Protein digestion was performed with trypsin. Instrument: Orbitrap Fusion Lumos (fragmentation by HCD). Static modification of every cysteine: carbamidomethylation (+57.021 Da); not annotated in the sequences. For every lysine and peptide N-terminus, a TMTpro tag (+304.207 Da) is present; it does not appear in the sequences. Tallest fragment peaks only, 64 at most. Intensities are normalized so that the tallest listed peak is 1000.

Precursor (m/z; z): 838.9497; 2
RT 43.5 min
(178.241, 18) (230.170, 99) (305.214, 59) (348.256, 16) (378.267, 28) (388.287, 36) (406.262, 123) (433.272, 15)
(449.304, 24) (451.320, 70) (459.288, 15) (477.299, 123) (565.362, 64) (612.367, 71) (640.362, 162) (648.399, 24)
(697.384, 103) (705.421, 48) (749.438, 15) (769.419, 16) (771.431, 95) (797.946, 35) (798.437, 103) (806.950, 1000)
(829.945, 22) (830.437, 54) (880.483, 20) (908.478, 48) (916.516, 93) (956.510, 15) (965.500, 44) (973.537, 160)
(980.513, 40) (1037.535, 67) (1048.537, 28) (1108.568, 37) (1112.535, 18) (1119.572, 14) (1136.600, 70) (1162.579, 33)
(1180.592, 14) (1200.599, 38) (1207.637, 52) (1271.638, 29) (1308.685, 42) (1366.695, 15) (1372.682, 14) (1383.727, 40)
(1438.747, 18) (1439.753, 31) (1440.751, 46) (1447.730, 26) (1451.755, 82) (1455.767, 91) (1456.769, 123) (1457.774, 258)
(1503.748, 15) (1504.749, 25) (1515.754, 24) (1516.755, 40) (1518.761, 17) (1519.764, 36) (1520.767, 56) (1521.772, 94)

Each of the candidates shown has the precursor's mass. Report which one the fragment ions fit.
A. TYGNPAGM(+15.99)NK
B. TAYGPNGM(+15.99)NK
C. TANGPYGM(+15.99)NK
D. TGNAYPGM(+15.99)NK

B
Matches among the b and y ions: 9 for A, 14 for B, 10 for C and 8 for D.

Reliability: 0.99
Peak assignments: intact tag = 305.21 | a1 = 378.27 | b1 = 406.26 | a2 = 449.30 | y1 = 451.32 | b2-H2O = 459.29 | b2 = 477.30 | y2 = 565.36 | a3 = 612.37 | b3 = 640.36 | y3-CH4SO = 648.40 | b4 = 697.38 | y4-CH4SO = 705.42 | y4 = 769.42 | p-CH4SO(2+) = 806.95 | p-H2O(2+) = 829.95 | p-NH3(2+) = 830.44 | a6 = 880.48 | b6 = 908.48 | y6-CH4SO = 916.52 | b7 = 965.50 | y7-CH4SO = 973.54 | y6 = 980.51 | y7 = 1037.54 | b8-CH4SO = 1048.54 | b8 = 1112.54 | y8-CH4SO = 1136.60 | b9-CH4SO = 1162.58 | y8 = 1200.60 | y9-CH4SO = 1207.64 | y9 = 1271.64